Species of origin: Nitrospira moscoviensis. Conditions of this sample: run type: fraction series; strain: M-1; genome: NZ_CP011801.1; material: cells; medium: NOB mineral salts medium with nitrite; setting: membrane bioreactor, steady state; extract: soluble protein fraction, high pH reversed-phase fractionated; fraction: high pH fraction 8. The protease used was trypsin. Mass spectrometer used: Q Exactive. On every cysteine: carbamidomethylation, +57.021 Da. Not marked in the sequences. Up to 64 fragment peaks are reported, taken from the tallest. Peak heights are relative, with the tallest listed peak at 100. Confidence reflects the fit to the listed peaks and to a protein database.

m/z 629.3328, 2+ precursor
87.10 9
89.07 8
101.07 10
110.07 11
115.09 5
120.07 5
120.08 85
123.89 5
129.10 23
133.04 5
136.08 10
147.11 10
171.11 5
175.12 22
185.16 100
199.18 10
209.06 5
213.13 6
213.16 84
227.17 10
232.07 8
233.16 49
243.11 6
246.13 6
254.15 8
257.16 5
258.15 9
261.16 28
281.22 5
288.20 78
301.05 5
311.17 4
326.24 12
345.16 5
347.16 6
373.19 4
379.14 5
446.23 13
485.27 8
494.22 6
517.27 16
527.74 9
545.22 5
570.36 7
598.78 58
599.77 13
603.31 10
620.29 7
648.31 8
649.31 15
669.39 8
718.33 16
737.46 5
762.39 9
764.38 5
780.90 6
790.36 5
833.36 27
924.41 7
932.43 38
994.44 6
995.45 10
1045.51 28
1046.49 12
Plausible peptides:
* VLIVDDEADIR - 99%
Mods: none | Chemical formula: C54H92N14O20 | Error: -8.1 ppm | Matched intensity: 42% | From protein: Putative Response regulator, CheY-like (NITMOv2_4091, A0A0K2GHP0) | Position in protein: 19-29 | Neutral mass: 1256.651 Da | Stretches of unproven order: V1-L2, E7-D9
Peak labels:
ion	m/z
y1	175.12
y2	288.20
y5	603.31
y6	718.33
y7	833.36
y8	932.43
y9	1045.51
b2	213.16
b3	326.24
a2	185.16
LI-CO internal	199.18
LI internal	227.17